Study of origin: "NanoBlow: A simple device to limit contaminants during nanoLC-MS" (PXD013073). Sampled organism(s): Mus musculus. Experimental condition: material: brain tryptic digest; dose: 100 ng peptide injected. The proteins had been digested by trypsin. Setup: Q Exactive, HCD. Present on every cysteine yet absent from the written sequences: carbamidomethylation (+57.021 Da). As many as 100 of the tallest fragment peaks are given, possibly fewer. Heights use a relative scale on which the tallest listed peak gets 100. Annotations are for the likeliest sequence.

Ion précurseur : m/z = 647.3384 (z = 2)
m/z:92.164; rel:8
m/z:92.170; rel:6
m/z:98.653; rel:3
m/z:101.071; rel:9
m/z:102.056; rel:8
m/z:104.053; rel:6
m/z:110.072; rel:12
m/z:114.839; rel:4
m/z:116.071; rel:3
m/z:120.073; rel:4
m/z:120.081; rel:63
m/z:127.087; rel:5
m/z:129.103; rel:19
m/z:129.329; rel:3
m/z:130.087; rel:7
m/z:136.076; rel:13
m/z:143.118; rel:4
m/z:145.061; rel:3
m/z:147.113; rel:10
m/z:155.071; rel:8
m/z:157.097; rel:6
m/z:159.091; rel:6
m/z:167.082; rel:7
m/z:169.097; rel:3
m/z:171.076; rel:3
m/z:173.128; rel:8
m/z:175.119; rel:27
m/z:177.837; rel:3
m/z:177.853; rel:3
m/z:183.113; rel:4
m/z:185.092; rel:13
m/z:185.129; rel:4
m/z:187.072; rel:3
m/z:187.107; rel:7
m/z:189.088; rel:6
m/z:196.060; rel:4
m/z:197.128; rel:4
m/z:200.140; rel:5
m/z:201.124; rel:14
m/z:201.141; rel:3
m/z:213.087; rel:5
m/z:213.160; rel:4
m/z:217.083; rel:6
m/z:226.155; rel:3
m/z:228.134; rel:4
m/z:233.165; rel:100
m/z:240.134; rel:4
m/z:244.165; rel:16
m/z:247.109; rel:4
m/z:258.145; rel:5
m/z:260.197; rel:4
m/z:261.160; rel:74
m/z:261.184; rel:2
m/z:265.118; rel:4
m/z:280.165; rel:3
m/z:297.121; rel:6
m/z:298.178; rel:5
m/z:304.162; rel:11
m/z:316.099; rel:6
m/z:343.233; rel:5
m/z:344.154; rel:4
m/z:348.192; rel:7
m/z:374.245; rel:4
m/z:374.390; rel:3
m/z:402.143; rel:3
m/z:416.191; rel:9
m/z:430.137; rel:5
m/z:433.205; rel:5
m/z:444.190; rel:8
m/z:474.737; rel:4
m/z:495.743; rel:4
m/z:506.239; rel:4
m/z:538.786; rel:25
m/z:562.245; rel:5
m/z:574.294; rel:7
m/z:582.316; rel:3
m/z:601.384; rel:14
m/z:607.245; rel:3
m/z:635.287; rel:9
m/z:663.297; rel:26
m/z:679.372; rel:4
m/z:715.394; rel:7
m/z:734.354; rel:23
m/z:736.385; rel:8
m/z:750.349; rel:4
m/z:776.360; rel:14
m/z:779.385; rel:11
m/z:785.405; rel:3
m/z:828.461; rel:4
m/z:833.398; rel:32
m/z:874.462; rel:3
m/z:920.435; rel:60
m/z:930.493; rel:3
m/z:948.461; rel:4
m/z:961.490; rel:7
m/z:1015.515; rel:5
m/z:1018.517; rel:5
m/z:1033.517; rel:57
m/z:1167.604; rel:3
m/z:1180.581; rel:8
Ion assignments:
mz,ion
175.119,y1 +R
304.162,y2 +E
433.205,y3 +E
562.245,y4 +E
663.297,y5 +T
833.398,y7 +GI
920.435,y8 +S
1033.517,y9 +L
1180.581,y10 +F
261.160,b2 +IF
374.245,b3 +L
1015.515,y9-H2O
233.165,a2
145.061,int. SG
173.128,int. LS-CO
183.113,int. LS-H2O
201.124,int. LS
240.134,int. LSG-H2O
258.145,int. LSG
348.192,int. FLS
102.056,E immonium
120.081,F immonium
Proposed sequence: IFLSGITEEER
Conf.: very strong, 99%
Molecular formula: C57H92N14O20; Calculated monoisotopic mass: 1292.6612 Da; Cleavages seen: 9 of 10; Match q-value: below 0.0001; Protein match: SH3 and multiple ankyrin repeat domains protein 2 (Shank2, Q80Z38); Position in protein: 479-489; Order taken from the database: G5-I6